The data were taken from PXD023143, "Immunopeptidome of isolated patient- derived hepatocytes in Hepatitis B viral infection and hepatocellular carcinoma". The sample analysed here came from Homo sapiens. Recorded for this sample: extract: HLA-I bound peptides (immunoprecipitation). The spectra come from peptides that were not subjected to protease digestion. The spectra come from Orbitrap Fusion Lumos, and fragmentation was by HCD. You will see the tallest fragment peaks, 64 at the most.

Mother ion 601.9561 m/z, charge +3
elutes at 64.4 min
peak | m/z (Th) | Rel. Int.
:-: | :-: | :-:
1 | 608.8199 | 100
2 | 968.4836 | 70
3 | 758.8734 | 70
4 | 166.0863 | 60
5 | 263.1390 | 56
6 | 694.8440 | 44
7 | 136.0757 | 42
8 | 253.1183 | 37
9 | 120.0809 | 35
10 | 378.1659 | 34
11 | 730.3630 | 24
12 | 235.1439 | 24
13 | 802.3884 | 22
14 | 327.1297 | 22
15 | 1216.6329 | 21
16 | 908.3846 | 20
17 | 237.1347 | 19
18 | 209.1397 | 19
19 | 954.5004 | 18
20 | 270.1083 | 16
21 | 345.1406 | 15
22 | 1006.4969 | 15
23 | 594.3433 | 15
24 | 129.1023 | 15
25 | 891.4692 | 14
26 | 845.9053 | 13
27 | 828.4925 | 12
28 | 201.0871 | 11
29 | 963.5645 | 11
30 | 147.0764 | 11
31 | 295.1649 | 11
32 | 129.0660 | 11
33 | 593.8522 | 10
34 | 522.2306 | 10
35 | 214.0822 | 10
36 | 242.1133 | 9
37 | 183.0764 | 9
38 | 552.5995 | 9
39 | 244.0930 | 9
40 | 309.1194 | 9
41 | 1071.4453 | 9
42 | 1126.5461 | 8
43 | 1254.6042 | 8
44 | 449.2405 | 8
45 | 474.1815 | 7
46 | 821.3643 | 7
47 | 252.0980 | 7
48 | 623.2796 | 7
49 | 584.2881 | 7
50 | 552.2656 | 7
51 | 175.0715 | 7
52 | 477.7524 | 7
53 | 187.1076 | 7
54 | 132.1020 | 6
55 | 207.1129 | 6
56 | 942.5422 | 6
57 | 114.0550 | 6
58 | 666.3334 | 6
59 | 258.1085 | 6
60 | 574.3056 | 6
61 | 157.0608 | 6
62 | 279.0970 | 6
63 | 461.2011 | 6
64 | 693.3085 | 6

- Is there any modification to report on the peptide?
  Yes. The peptide carries the following: acetylation on the N-terminus.

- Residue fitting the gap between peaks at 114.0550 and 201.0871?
  Between the peaks lies a gap of 87.0321, matching serine (S), for which the residue mass is 87.0320.

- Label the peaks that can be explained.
  y11++ (608.8199) | y15++ (758.8734) | y1 (166.0863) | y2 (263.1390) | y13++ (694.8440) | Imm-F (120.0809) | y14++ (730.3630) | y16++ (802.3884) | b4-H2O (327.1297) | y11 (1216.6329) | b3-H2O (270.1083) | b4 (345.1406) | y9 (1006.4969) | y8 (891.4692) | y17++ (845.9053) | b2 (201.0871) | SS-CO internal (147.0764) | GA internal (129.0660) | b2-H2O (183.0764) | AGD internal (244.0930) | SS internal (175.0715) | b1 (114.0550) | y12++ (666.3334) | GEA internal (258.1085) | SS-H2O internal (157.0608)

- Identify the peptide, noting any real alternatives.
  [Acetyl]-ASSGAGDPLDSKRGEAPF
Estimated confidence: very high

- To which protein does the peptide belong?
  Cytochrome c oxidase assembly factor 3 homolog, mitochondrial (COA3, Q9Y2R0), residues 2 to 19.